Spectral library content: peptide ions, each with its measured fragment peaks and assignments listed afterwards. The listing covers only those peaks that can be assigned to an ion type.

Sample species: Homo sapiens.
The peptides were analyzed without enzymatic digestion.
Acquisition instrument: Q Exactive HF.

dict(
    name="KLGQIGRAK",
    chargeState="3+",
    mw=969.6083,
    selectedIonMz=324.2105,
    ms2={
    129.10: (485, "y1-H2O"),
    130.09: (138, "y1-NH3"),
    143.12: (159, "int(LG-CO)"),
    147.11: (134, "y1"),
    171.11: (76, "int(LG)"),
    186.09: (133, "int(GQ)"),
    200.14: (44, "y2-H2O"),
    214.13: (30, "int(GR)"),
    218.15: (34, "y2"),
    225.16: (34, "b2-NH3"),
    272.68: (44, "y5 2+"),
    282.18: (48, "b3-NH3"),
    299.17: (98, "int(LGQ)"),
    299.21: (48, "b3"),
    318.54: (29, "p-NH3 3+"),
    410.24: (94, "b4-NH3"),
    413.26: (71, "y4-H2O"),
    414.25: (220, "y4-NH3"),
    427.27: (46, "b4"),
    431.27: (999, "y4"),
    527.33: (73, "y5-NH3"),
    544.36: (670, "y5"),
    655.39: (491, "y6-NH3"),
    672.42: (159, "y6"),
    712.41: (451, "y7-NH3"),
    729.44: (761, "y7"),
    842.52: (150, "y8")
}
)
Match confidence: 99%

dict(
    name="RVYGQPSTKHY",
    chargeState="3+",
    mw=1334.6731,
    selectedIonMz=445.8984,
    ms2={
    101.07: (66, "Imm-Q"),
    110.07: (80, "Imm-H"),
    136.08: (239, "Imm-Y"),
    157.10: (30, "int(PS-CO)"),
    167.08: (37, "int(PS-H2O)"),
    182.08: (97, "y1"),
    185.09: (27, "int(PS)"),
    228.18: (42, "a2"),
    230.15: (35, "int(TK)"),
    256.18: (136, "b2"),
    319.14: (402, "y2"),
    391.25: (49, "a3"),
    414.24: (86, "int(PSTK)"),
    419.24: (260, "b3"),
    439.90: (29, "p-H2O 3+"),
    448.27: (46, "a4"),
    454.24: (27, "int(STKH)"),
    476.26: (704, "b4"),
    548.28: (149, "y4"),
    551.30: (54, "int(PSTKH)"),
    576.33: (265, "a5"),
    587.30: (114, "b5-NH3"),
    604.32: (651, "b5"),
    617.31: (26, "y5-H2O"),
    635.32: (303, "y5"),
    714.36: (52, "y6-H2O"),
    732.37: (999, "y6"),
    843.40: (97, "y7-NH3"),
    889.46: (29, "b8"),
    900.42: (29, "y8-NH3"),
    1017.55: (59, "b9"),
    1136.60: (274, "b10-H2O"),
    1335.68: (259, "p")
}
)
Match confidence: 99%

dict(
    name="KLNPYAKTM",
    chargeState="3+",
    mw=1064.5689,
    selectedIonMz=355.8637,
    ms2={
    101.11: (22, "a1"),
    104.05: (21, "Imm-M"),
    136.08: (999, "Imm-Y"),
    150.06: (73, "y1"),
    200.14: (407, "int(AK)"),
    224.18: (88, "b2-H2O"),
    225.16: (33, "b2-NH3"),
    228.13: (32, "int(LN)"),
    230.15: (24, "int(KT)"),
    233.13: (105, "int(PY-CO)"),
    242.19: (46, "b2"),
    251.11: (167, "y2"),
    261.12: (19, "int(PY)"),
    283.18: (23, "int(AKT-H2O)"),
    301.19: (126, "int(AKT)"),
    332.16: (24, "int(PYA)"),
    338.22: (158, "b3-H2O"),
    339.20: (266, "b3-NH3"),
    361.19: (31, "y3-H2O"),
    363.20: (21, "int(YAK)"),
    379.20: (124, "y3"),
    425.29: (32, "a4"),
    432.23: (102, "y4-H2O"),
    435.27: (50, "b4-H2O"),
    436.26: (112, "b4-NH3"),
    450.24: (266, "y4"),
    453.28: (203, "b4"),
    464.25: (55, "int(YAKT)"),
    613.30: (72, "y5"),
    710.36: (73, "y6")
}
)
Match confidence: 99%

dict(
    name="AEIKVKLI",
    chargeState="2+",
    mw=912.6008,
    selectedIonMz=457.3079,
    ms2={
    102.06: (26, "Imm-E"),
    132.10: (151, "y1"),
    173.09: (262, "a2"),
    201.09: (322, "b2"),
    228.17: (80, "int(KV)"),
    242.19: (74, "int(IK)"),
    245.19: (101, "y2"),
    314.17: (33, "b3"),
    341.26: (56, "int(IKV)"),
    356.27: (42, "int(KVK)"),
    373.28: (96, "y3"),
    442.27: (55, "b4"),
    469.35: (154, "int(IKVK)"),
    470.30: (13, "int(EIKV)"),
    472.35: (110, "y4"),
    513.34: (21, "a5"),
    523.33: (31, "b5-H2O"),
    541.34: (198, "b5"),
    600.45: (382, "y5"),
    669.43: (120, "b6"),
    713.53: (559, "y6"),
    754.52: (176, "a7"),
    764.51: (179, "b7-H2O"),
    782.52: (394, "b7"),
    824.56: (188, "y7-H2O"),
    842.57: (111, "y7"),
    913.61: (999, "p")
}
)
Match confidence: 99%